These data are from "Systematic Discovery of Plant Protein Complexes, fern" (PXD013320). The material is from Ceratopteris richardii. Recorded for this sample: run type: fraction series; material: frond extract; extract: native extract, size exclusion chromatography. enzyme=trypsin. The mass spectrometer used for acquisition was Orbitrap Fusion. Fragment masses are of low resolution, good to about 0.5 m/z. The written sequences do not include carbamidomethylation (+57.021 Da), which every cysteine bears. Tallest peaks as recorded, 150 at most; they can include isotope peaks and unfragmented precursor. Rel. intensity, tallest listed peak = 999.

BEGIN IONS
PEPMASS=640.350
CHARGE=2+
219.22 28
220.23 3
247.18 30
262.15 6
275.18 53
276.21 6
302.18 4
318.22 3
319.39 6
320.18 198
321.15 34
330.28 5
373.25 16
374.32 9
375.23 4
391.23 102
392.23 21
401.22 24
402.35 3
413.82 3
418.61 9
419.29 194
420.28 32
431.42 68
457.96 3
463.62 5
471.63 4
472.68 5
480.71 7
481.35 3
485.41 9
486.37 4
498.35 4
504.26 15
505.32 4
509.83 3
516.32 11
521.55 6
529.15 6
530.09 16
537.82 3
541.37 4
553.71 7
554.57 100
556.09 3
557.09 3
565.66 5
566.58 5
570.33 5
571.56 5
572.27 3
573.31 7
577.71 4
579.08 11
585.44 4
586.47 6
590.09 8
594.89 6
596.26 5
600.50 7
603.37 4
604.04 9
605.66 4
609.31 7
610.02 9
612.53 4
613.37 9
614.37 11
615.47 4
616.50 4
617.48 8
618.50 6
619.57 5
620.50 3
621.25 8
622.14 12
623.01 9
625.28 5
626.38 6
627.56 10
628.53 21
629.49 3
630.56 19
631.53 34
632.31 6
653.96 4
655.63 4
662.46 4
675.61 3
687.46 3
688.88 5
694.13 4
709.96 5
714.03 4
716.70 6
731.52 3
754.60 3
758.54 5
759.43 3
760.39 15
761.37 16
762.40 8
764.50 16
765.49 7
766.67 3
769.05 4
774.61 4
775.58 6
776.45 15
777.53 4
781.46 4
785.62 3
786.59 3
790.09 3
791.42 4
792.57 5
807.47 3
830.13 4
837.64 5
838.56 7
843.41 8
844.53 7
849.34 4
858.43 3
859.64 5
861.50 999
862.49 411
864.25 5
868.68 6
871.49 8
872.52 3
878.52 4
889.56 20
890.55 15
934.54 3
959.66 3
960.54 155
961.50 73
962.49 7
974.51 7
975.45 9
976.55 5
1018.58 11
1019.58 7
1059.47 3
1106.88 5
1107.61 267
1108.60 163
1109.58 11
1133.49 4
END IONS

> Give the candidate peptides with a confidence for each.
TAFVPFLLEDK
Est. probability: 0.99

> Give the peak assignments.
320.18 b3
391.23 y3
392.23 y3 isotope
401.22 b4-H2O
402.35 b4-H2O isotope
419.29 b4
420.28 b4 isotope
431.42 y7++
554.57 y9++
631.53 parent-H2O++
861.50 y7
862.49 y7 isotope
960.54 y8
961.50 y8 isotope
1107.61 y9
1108.60 y9 isotope